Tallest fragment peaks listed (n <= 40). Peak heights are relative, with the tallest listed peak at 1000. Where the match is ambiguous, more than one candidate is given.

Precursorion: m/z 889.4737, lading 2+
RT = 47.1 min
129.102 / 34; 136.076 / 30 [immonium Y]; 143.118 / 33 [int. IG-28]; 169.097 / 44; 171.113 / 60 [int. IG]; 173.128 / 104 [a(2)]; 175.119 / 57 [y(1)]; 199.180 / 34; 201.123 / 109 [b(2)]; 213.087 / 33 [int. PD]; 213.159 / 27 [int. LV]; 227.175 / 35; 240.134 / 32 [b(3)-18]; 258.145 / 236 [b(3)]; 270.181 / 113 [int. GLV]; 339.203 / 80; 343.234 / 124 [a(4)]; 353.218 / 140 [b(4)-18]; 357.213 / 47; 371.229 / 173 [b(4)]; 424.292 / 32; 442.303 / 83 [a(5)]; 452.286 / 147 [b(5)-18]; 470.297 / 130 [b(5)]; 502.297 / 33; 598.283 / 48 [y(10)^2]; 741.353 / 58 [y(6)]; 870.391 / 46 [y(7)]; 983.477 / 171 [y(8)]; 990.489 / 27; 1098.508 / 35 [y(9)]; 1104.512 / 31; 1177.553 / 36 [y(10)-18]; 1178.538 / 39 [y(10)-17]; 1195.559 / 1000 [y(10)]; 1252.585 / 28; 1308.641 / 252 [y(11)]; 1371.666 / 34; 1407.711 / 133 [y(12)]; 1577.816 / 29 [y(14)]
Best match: SIGLVIPDLENTSYTR, 0.99
PTMs: none
Calculated monoisotopic mass: 1776.9258 Da
Precursor mass error: +4.0 ppm
Explained intensity: 88%
Backbone bonds with an ion: 10 of 15
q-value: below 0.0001
Precursor neutral mass: 1776.933 Da

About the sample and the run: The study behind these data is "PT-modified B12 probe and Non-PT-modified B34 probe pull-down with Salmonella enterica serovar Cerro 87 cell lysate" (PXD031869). Organism(s): Salmonella enterica subsp. enterica serovar Cerro. Experimental condition: strain: Cerro 87; material: cell lysate pull-down; medium: LB; treatment: PT-modified DNA probe B12 pull-down. Digest: trypsin. Source instrument: Q Exactive.